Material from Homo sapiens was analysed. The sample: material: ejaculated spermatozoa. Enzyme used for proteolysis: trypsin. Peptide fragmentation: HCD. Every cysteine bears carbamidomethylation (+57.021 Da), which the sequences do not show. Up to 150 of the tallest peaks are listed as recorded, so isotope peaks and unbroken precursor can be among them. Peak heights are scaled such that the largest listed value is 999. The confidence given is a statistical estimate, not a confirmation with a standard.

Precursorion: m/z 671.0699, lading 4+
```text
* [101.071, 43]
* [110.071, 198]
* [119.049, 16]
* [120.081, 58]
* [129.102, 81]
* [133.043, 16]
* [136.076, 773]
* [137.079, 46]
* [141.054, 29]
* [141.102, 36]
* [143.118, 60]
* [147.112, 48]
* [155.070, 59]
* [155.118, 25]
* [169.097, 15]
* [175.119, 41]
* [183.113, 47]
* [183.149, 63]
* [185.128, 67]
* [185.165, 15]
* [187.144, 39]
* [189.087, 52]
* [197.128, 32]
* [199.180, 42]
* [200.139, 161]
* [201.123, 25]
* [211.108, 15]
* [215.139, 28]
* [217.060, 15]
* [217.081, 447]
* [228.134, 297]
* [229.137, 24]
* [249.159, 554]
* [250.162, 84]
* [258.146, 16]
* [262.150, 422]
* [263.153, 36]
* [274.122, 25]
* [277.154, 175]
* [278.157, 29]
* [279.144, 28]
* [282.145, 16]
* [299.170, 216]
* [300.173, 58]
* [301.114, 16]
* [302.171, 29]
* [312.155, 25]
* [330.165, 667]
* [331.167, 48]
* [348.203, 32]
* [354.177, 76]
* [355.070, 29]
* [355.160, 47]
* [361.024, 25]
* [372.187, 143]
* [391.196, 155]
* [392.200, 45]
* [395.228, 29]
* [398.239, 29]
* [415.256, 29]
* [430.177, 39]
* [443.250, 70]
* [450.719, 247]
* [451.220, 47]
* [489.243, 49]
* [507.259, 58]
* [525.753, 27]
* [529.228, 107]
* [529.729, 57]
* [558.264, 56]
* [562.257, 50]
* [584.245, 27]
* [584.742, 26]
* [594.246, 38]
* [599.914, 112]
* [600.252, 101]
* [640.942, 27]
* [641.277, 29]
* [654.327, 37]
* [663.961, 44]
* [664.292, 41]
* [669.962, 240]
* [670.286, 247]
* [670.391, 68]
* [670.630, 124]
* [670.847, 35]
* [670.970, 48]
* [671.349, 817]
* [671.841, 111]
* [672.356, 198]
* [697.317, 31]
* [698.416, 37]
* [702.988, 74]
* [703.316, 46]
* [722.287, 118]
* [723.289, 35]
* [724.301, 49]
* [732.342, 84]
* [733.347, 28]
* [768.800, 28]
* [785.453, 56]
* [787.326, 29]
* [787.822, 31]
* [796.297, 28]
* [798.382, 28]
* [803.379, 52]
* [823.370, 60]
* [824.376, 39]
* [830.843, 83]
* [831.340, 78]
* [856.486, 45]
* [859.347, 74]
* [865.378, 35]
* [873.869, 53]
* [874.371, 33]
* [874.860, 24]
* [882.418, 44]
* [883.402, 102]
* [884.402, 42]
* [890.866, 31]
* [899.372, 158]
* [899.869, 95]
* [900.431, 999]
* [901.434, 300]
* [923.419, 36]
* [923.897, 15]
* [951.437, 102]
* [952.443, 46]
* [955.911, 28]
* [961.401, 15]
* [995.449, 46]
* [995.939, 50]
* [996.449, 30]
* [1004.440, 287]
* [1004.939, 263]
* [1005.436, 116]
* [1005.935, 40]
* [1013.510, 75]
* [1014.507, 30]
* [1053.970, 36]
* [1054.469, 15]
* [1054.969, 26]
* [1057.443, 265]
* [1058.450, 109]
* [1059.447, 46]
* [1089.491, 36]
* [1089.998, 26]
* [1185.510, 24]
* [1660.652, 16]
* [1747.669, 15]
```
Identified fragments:
175.119,y1
262.150,y2
562.257,y5
722.287,y6
859.347,y7
430.177,y7(2+)
1057.443,y9
529.228,y9(2+)
1185.510,y10
787.326,y13(2+)
830.843,y14(2+)
899.372,y15(2+)
599.914,y15(3+)
955.911,y16(2+)
1004.440,y17(2+)
1053.970,y18(2+)
702.988,y18(3+)
1089.491,y19(2+)
277.154,b2
391.196,b3
584.245,y10-H2O(2+)
890.866,y15-NH3(2+)
249.159,a2
185.128,int. LA
197.128,int. VP
200.139,int. LN-CO
228.134,int. LN
299.170,int. NLA
301.114,int. GQD
348.203,int. PIH
398.239,int. NLAV
101.071,imm(Q)
110.071,imm(H)
133.043,imm(C(cam))
136.076,imm(Y)
137.079,imm(Y) isotope
229.137,int. LN isotope
250.162,a2 isotope
263.153,y2 isotope
278.157,b2 isotope
300.173,int. NLA isotope
392.200,b3 isotope
529.729,y9(2+) isotope
584.742,y10-H2O(2+) isotope
600.252,y15(3+) isotope
723.289,y6 isotope
787.822,y13(2+) isotope
831.340,y14(2+) isotope
899.869,y15(2+) isotope
1004.939,y17(2+) isotope
1005.436,y17(2+) 2nd isotope
1005.935,y17(2+) 3rd isotope
1054.469,y18(2+) isotope
1054.969,y18(2+) 2nd isotope
1058.450,y9 isotope
1059.447,y9 2nd isotope
1089.998,y19(2+) isotope
Likeliest peptide: YLNLAVPIHSCEVQPTHCGQDSR - confident, 99%
Modifications: only the fixed ones
Molecular formula: C113H177N35O37S2
Calculated mass: 2680.2486 Da
Precursor mass error: +0.7 ppm
Backbone bonds with an ion: 16 of 22
From protein: Uncharacterized protein FLJ43738 (Q6ZUG5)
Species: Homo sapiens